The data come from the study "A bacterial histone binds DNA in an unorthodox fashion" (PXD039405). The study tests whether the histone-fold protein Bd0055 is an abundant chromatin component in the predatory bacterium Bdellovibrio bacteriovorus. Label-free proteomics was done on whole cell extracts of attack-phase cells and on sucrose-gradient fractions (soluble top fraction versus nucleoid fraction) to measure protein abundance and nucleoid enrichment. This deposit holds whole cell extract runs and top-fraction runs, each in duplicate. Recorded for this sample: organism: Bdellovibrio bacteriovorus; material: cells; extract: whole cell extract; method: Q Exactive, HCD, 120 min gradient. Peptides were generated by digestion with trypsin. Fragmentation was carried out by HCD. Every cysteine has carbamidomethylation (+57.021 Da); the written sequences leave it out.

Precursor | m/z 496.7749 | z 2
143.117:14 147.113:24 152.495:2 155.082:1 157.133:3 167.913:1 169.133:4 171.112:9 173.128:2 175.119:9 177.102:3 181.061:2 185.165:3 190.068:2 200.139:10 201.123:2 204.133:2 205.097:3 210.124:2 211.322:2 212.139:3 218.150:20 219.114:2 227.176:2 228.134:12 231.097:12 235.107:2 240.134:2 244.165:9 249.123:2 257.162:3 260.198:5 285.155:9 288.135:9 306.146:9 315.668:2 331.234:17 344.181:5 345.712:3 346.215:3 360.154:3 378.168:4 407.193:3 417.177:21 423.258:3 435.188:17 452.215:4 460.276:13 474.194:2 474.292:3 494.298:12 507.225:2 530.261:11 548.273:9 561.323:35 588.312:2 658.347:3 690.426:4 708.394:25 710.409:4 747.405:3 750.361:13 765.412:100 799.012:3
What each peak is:
mz,ion
147.113,y1
218.150,y2
331.234,y3
460.276,y4
561.323,y5
708.394,y6
765.412,y7
228.134,b3
285.155,b4
201.123,y2-NH3
747.405,y7-H2O
210.124,b3-H2O
200.139,a3
257.162,a4
143.117,internal GL-CO
171.112,internal GL
177.102,internal GF-CO
205.097,internal GF
231.097,internal TE
249.123,internal FT
288.135,internal GFT-H2O
306.146,internal GFT
344.181,internal TEI
360.154,internal FTE-H2O
378.168,internal FTE
435.188,internal GFTE
Suggested sequence: GGLGFTEIAK, probability 0.99
Modifications: none | Molecular formula: C45H73N11O14 | Calculated mass: 991.5338 Da | Precursor mass error: +1.4 ppm | Bond coverage: 7 of 9 | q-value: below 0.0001 | Source protein: Putative hydrolase (Bd0963, Q6MP97) | Taxon: Bdellovibrio bacteriovorus | Order not fixed by the main ion series: G1-L3